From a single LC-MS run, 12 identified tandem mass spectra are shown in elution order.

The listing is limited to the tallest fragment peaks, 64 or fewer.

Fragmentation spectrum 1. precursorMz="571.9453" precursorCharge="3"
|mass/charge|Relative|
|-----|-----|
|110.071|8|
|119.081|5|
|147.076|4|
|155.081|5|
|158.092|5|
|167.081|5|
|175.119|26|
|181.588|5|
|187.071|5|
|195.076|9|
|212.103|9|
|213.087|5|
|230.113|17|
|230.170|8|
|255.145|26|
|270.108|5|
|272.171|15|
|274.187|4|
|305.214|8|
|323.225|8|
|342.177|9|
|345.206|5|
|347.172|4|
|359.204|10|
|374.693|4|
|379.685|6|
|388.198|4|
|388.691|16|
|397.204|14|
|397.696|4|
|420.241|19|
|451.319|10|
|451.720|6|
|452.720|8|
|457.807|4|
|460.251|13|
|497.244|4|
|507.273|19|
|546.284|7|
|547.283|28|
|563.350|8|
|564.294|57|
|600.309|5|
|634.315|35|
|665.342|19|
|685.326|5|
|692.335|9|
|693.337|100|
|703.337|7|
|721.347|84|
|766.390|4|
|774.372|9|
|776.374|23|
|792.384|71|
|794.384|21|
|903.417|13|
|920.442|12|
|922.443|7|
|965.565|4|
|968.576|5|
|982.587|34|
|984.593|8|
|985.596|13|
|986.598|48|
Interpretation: (+304.21)-DSGETQASSSTSPR
Confidence in the match: 99%
Elemental formula: C61[13C]7H113N19[15N]2O30
Bond coverage: 13 of 13
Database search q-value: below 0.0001
Explained peaks: 158.092 -> y1-17, 175.119 -> y1, 187.071 -> internal-GE, 212.103 -> internal-TQ-18, 230.113 -> internal-TQ, 255.145 -> y2-17, 272.171 -> y2, 305.214 -> intact tag, 342.177 -> y3-17, 359.204 -> y3, 420.241 -> b1, 451.720 -> y9-18^2, 460.251 -> y4, 507.273 -> b2, 546.284 -> b3-18, 547.283 -> y5, 564.294 -> b3, 634.315 -> y6, 665.342 -> a4, 693.337 -> b4, 703.337 -> y7-18, 721.347 -> y7, 766.390 -> a5, 774.372 -> y8-18, 776.374 -> b5-18, 792.384 -> y8, 794.384 -> b5, 903.417 -> y9-17, 920.442 -> y9, 922.443 -> b6

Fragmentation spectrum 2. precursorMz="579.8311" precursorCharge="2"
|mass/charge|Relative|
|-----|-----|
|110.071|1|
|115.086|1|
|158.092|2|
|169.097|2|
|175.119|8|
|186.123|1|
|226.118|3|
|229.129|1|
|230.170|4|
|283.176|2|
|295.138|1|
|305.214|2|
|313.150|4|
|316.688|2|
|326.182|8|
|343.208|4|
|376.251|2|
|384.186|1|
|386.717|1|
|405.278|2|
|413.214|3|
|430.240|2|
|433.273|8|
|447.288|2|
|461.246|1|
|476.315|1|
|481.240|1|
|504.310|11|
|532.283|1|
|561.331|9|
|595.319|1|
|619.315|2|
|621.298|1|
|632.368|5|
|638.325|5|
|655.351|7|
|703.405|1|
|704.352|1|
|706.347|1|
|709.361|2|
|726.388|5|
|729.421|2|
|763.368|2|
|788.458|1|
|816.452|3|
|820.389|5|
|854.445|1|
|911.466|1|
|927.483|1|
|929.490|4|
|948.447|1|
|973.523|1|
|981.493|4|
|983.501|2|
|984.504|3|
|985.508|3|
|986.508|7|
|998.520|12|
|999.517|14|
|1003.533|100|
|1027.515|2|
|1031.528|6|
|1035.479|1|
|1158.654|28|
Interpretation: (+304.21)-AAGGAPPSAR
Confidence in the match: 85%
Runners-up: (+304.21)-AAGGAPSPAR (prob. 15%)
The order of two neighbouring residues is in doubt.
Elemental formula: C43[13C]7H84N14[15N]2O15
Bond coverage: 7 of 9
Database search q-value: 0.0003
Explained peaks (first sequence): 158.092 -> y1-17, 175.119 -> y1, 229.129 -> y2-17, 305.214 -> intact tag, 376.251 -> b1, 413.214 -> y4-17, 430.240 -> y4, 447.288 -> b2, 476.315 -> a3, 504.310 -> b3, 561.331 -> b4, 632.368 -> b5, 638.325 -> y7-17, 655.351 -> y7, 729.421 -> b6, 1158.654 -> precursor

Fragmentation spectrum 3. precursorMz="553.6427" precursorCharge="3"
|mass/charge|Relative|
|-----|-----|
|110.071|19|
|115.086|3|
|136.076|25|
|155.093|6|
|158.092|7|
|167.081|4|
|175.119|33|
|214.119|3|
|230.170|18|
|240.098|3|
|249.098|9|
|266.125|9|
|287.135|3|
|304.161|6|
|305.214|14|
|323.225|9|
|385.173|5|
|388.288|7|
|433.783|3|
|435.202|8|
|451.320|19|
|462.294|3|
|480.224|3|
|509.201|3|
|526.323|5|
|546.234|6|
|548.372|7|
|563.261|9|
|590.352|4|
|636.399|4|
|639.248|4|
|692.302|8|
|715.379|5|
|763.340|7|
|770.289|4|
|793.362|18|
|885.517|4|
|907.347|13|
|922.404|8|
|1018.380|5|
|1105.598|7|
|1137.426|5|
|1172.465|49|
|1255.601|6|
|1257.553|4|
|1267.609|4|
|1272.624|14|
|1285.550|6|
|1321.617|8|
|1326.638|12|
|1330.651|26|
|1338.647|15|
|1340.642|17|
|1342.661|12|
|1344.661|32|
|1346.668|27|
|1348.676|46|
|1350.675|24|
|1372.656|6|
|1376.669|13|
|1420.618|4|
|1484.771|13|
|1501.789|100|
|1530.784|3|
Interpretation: (+304.21)-K(+304.21)EGQQSSMR
Confidence in the match: 90%
Elemental formula: C56[13C]14H121N17[15N]4O22S
Bond coverage: 6 of 8
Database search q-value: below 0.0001
Explained peaks: 158.092 -> y1-17, 175.119 -> y1, 305.214 -> intact tag, 433.783 -> b2^2, 462.294 -> b3^2, 480.224 -> y4, 526.323 -> b4^2, 590.352 -> b5^2, 793.362 -> y7, 922.404 -> y8

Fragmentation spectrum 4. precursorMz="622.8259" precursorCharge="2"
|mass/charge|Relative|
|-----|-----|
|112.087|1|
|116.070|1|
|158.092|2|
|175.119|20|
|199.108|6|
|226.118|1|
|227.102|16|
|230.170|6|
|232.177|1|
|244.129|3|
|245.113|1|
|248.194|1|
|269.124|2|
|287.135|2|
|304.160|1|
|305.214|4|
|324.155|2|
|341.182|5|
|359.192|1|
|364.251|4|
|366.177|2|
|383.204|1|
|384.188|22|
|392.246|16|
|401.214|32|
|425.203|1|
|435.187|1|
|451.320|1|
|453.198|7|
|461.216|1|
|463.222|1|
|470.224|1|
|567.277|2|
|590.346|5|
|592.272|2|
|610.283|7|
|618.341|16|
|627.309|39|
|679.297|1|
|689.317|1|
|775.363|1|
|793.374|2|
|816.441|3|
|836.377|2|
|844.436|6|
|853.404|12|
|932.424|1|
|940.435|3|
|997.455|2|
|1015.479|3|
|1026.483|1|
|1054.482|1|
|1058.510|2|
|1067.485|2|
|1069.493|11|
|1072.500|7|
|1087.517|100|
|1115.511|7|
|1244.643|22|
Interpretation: (+304.21)-SPEPEPER
Confidence in the match: 99%
Elemental formula: C47[13C]7H86N12[15N]2O19
Bond coverage: 5 of 7
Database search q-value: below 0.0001
Explained peaks: 112.087 -> immonium R-17, 158.092 -> y1-17, 175.119 -> y1, 199.108 -> internal-PE-28, 227.102 -> internal-PE, 287.135 -> y2-17, 304.160 -> y2, 305.214 -> intact tag, 324.155 -> internal-PEP, 364.251 -> a1, 383.204 -> y3-18, 384.188 -> y3-17, 392.246 -> b1, 401.214 -> y3, 453.198 -> internal-PEPE, 590.346 -> a3, 610.283 -> y5-17, 618.341 -> b3, 627.309 -> y5, 679.297 -> internal-PEPEPE, 816.441 -> a5, 836.377 -> y7-17, 844.436 -> b5, 853.404 -> y7, 1244.643 -> precursor

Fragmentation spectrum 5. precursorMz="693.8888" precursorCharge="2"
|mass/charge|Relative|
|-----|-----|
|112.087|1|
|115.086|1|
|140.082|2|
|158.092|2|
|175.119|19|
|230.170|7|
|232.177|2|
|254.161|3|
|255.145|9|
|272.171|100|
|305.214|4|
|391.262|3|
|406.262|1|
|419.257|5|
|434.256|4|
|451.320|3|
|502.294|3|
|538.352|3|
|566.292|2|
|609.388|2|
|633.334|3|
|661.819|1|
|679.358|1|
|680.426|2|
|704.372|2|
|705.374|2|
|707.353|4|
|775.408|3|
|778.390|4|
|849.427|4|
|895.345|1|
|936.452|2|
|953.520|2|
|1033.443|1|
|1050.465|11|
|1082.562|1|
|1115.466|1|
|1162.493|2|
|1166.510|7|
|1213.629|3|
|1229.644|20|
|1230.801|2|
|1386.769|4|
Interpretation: (+304.21)-EGSEAASK(+304.21)
Confidence in the match: 90%
Elemental formula: C46[13C]14H101N11[15N]4O21
Bond coverage: 5 of 7
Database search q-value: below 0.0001
Explained peaks: 305.214 -> intact tag, 406.262 -> a1, 434.256 -> b1, 451.320 -> y1, 538.352 -> y2, 609.388 -> y3, 679.358 -> a4, 680.426 -> y4, 707.353 -> b4, 778.390 -> b5, 849.427 -> b6, 936.452 -> b7, 953.520 -> y7, 1386.769 -> precursor

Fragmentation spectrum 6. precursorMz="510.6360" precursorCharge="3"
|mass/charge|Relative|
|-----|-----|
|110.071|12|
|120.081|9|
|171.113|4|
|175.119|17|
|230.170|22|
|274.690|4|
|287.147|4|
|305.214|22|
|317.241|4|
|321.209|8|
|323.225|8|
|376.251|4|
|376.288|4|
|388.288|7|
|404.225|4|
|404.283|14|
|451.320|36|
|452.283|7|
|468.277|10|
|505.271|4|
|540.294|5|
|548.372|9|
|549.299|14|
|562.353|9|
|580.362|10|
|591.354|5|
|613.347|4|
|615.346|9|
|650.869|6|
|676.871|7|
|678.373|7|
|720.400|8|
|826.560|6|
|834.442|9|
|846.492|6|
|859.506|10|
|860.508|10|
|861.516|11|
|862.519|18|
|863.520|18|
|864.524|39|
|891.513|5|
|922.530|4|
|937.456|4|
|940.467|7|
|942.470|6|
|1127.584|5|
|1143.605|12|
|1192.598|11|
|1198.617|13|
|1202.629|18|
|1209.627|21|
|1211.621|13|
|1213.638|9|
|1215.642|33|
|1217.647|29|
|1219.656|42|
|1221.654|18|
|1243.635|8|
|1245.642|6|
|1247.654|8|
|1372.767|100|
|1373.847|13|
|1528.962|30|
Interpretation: (+304.21)-FRENVEK(+304.21)
Confidence in the match: 90%
Elemental formula: C56[13C]14H114N14[15N]4O19
Bond coverage: 3 of 6
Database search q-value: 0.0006
Explained peaks: 120.081 -> immonium F, 305.214 -> intact tag, 451.320 -> y1, 452.283 -> b1, 540.294 -> b6^2, 562.353 -> y2-18, 580.362 -> y2, 591.354 -> b2-17, 720.400 -> b3-17, 834.442 -> b4-17

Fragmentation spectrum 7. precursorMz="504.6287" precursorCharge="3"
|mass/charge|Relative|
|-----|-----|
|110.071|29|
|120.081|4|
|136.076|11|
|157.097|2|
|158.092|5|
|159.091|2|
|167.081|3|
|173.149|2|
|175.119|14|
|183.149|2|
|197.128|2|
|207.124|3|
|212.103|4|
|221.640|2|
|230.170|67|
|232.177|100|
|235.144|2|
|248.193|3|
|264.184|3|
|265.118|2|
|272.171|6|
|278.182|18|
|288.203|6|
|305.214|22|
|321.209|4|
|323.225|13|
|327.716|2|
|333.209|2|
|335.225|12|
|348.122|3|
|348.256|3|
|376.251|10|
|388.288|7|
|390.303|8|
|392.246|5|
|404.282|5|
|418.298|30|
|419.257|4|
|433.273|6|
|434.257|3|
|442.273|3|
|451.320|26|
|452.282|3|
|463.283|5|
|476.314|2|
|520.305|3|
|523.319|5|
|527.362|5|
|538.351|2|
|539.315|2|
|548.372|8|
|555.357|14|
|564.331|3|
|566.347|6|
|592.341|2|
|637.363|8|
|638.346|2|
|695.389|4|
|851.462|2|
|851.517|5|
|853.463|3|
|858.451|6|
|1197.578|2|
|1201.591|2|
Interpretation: (+304.21)-IHVYEDK(+304.21)
Confidence in the match: 99%
Elemental formula: C57[13C]14H112N12[15N]4O19
Bond coverage: 6 of 6
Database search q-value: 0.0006
Explained peaks: 110.071 -> immonium H, 136.076 -> immonium Y, 278.182 -> b2^2, 305.214 -> intact tag, 327.716 -> b3^2, 390.303 -> a1, 418.298 -> b1, 451.320 -> y1, 527.362 -> a2, 555.357 -> b2, 566.347 -> y2, 695.389 -> y3, 858.451 -> y4

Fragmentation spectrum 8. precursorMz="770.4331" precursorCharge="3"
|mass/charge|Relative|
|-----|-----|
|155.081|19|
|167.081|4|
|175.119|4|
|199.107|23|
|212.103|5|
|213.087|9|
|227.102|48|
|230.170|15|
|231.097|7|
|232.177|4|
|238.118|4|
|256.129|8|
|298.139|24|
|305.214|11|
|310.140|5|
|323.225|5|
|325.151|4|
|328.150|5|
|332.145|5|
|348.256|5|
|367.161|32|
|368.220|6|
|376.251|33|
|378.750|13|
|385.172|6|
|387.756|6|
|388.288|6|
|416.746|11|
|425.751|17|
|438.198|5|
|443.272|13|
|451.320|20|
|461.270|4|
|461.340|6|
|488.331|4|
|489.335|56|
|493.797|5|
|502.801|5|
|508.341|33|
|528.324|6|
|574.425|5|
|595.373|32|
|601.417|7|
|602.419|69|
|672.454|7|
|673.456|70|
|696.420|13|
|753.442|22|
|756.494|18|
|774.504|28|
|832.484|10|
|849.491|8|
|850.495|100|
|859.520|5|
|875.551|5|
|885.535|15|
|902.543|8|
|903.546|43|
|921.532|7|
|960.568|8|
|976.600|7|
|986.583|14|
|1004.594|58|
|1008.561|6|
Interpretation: (+304.21)-ALLATETPEASAPGTSGK(+304.21)
Confidence in the match: 99%
Elemental formula: C88[13C]14H171N21[15N]4O34
Bond coverage: 15 of 17
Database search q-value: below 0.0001
Explained peaks: 155.081 -> internal-PG, 199.107 -> internal-TP, 213.087 -> internal-TE-18, 227.102 -> internal-PE, 231.097 -> internal-TE, 238.118 -> internal-SAP-18, 256.129 -> internal-SAP, 298.139 -> internal-PEA, 305.214 -> intact tag, 310.140 -> internal-ETP-18, 328.150 -> internal-ETP, 332.145 -> internal-TET, 348.256 -> a1, 368.220 -> y5-18^2, 376.251 -> b1, 385.172 -> internal-PEAS, 416.746 -> y6-18^2, 425.751 -> y6^2, 451.320 -> y1, 461.270 -> y7^2, 461.340 -> a2, 489.335 -> b2, 508.341 -> y2, 574.425 -> a3, 595.373 -> y3, 602.419 -> b3, 673.456 -> b4, 696.420 -> y4, 753.442 -> y5, 756.494 -> b5-18, 774.504 -> b5, 832.484 -> y6-18, 850.495 -> y6, 875.551 -> a6, 885.535 -> b6-18, 903.546 -> b6, 921.532 -> y7, 976.600 -> a7, 986.583 -> b7-18, 1004.594 -> b7, 1008.561 -> y8

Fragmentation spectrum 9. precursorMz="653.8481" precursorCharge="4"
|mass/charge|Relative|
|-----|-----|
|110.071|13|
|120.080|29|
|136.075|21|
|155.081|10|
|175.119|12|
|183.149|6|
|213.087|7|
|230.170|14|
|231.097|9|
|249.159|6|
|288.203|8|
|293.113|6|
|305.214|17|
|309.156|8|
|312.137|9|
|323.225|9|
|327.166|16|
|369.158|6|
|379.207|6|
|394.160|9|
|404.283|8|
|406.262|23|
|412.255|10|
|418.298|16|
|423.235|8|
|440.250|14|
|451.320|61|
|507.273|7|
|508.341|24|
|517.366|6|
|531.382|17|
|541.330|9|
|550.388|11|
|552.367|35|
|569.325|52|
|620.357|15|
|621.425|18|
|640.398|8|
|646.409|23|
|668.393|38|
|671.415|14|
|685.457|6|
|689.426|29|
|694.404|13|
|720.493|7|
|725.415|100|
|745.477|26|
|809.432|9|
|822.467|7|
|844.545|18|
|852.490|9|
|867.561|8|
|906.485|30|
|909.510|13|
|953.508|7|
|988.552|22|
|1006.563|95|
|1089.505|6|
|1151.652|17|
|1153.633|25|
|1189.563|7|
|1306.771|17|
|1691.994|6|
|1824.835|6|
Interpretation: (+304.21)-TYVGPMTEYLFPGYHTK(+304.21)
Confidence in the match: 99%
Elemental formula: C111[13C]14H184N22[15N]4O32S
Bond coverage: 13 of 16
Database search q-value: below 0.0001
Explained peaks: 110.071 -> immonium H, 120.080 -> immonium F, 136.075 -> immonium Y, 155.081 -> internal-GP, 213.087 -> internal-TE-18, 231.097 -> internal-TE, 293.113 -> internal-EY, 305.214 -> intact tag, 394.160 -> internal-TEY, 406.262 -> b1, 451.320 -> y1, 541.330 -> a2, 552.367 -> y2, 569.325 -> b2, 640.398 -> a3, 668.393 -> b3, 671.415 -> y3-18, 689.426 -> y3, 725.415 -> b4, 822.467 -> b5, 852.490 -> y4, 909.510 -> y5, 953.508 -> b6, 988.552 -> y6-18, 1006.563 -> y6, 1153.633 -> y7

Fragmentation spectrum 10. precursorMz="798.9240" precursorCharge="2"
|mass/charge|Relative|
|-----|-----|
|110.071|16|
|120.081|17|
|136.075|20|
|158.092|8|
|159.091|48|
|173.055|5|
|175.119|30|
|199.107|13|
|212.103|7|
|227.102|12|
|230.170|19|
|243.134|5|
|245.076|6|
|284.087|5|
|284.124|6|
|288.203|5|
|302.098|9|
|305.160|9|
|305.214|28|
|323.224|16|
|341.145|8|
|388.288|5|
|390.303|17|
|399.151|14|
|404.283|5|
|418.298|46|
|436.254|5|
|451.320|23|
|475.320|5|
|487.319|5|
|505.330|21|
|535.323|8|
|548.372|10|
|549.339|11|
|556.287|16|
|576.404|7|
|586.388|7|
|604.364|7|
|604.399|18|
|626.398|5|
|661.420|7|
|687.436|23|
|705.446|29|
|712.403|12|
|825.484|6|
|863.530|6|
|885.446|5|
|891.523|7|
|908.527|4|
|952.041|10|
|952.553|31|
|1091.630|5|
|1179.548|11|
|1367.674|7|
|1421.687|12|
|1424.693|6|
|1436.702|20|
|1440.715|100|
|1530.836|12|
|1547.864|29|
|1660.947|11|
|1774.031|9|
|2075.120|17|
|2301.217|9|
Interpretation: (+304.21)-IMYLSEAYFR
Confidence in the match: 99%
Elemental formula: C69[13C]7H114N14[15N]2O19S
Bond coverage: 6 of 9
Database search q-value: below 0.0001
Explained peaks: 120.081 -> immonium F, 136.075 -> immonium Y, 158.092 -> y1-17, 175.119 -> y1, 305.160 -> y2-17, 305.214 -> intact tag, 390.303 -> a1, 418.298 -> b1, 549.339 -> b2, 556.287 -> y4, 712.403 -> b3, 825.484 -> b4, 885.446 -> y7, 1179.548 -> y9

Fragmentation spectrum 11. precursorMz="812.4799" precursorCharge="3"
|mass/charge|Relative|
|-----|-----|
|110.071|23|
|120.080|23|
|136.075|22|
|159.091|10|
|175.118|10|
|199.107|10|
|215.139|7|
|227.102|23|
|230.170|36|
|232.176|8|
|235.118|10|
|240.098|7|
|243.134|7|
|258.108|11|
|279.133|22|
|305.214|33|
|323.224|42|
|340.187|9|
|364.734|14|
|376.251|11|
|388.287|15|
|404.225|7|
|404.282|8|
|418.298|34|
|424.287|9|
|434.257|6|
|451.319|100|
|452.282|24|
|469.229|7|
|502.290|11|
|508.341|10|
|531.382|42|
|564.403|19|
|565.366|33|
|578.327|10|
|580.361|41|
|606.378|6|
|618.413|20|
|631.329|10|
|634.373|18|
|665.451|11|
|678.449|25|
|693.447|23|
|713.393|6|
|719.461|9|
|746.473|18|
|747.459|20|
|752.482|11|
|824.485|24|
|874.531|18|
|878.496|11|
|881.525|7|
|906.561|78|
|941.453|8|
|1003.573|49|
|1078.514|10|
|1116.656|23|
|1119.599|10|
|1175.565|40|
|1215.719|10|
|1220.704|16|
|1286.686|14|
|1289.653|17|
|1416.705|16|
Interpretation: (+304.21)-LLSQQELVPELESTIK(+304.21)
Confidence in the match: 99%
Elemental formula: C97[13C]14H189N21[15N]4O34
Bond coverage: 13 of 15
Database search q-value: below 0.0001
Explained peaks: 305.214 -> intact tag, 340.187 -> internal-PEL, 418.298 -> b1, 451.319 -> y1, 469.229 -> internal-PELE, 531.382 -> b2, 564.403 -> y2, 618.413 -> b3, 665.451 -> y3, 746.473 -> b4, 752.482 -> y4, 874.531 -> b5, 881.525 -> y5, 1003.573 -> b6, 1116.656 -> b7, 1215.719 -> b8, 1220.704 -> y8

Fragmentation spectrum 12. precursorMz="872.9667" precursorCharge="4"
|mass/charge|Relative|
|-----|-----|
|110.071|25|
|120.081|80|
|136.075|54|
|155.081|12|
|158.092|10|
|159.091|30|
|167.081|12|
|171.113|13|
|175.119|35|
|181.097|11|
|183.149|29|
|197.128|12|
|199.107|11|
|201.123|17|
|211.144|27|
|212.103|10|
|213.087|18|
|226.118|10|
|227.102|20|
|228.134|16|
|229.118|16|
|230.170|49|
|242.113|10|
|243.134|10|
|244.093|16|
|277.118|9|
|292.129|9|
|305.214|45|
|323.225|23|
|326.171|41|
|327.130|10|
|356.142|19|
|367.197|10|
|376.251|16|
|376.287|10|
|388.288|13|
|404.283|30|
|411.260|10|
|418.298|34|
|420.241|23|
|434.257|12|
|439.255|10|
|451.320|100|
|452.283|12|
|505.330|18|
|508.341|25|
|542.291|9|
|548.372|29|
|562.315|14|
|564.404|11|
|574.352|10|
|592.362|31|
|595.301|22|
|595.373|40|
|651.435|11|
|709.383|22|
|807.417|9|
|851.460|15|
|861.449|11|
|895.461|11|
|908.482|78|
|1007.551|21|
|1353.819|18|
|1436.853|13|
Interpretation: (+304.21)-VTSMQGVINETPLPIDLYQFDDISGK(+304.21)
Confidence in the match: 90%
Elemental formula: C144[13C]14H252N32[15N]4O49S
Bond coverage: 9 of 25
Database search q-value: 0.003
Explained peaks: 120.081 -> immonium F, 136.075 -> immonium Y, 305.214 -> intact tag, 326.171 -> internal-PID, 376.287 -> a1, 404.283 -> b1, 439.255 -> internal-LPID, 451.320 -> y1, 505.330 -> b2, 508.341 -> y2, 574.352 -> b3-18, 592.362 -> b3, 595.373 -> y3, 851.460 -> b5, 908.482 -> b6, 1007.551 -> b7

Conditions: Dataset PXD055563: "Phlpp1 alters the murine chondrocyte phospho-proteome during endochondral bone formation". The biological source of the sample is Mus musculus. The sample: material: chondrocytes; extract: total protein (unenriched); fraction: 06. Digested with trypsin. Recorded on Orbitrap Fusion Lumos.